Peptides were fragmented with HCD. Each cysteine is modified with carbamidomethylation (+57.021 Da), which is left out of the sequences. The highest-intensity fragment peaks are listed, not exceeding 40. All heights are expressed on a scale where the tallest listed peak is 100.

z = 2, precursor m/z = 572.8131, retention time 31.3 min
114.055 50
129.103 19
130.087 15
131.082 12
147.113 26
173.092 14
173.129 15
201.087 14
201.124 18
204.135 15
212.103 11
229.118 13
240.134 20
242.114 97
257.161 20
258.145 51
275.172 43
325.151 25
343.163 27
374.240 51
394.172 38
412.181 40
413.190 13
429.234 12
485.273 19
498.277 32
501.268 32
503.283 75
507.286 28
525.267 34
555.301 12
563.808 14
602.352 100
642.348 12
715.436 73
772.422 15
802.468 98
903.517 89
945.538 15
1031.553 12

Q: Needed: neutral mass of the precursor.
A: Taking the proton mass 1.00728 off the m/z and then multiplying by 2 gives 1143.612 Da.

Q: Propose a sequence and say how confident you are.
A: [Acetyl]-AQTSLVEVQK
Posterior probability: 99%
Alternative assignments: none

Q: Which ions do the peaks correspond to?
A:
- 602.352: y5
- 802.468: y7
- 242.114: b2
- 903.517: y8
- 503.283: y4
- 715.436: y6
- 258.145: y2-NH3
- 374.240: y3
- 114.055: b1
- 275.172: y2
- 412.181: b4-H2O
- 525.267: b5-H2O
- 507.286: y9-H2O++
- 343.163: b3
- 147.113: y1
- 325.151: b3-H2O
- 257.161: y2-H2O
- 129.103: y1-H2O
- 485.273: y4-H2O
- 201.124: int. SL
- 173.129: int. SL-CO
- 130.087: y1-NH3
- 563.808: p-H2O++
- 229.118: int. VE
- 642.348: b6
- 429.234: int. SLVE

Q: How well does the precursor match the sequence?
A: The calculated m/z equals 572.8141; accordingly, the error equals -1.7 ppm.

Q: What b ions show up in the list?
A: b1, b2, b3 and b6.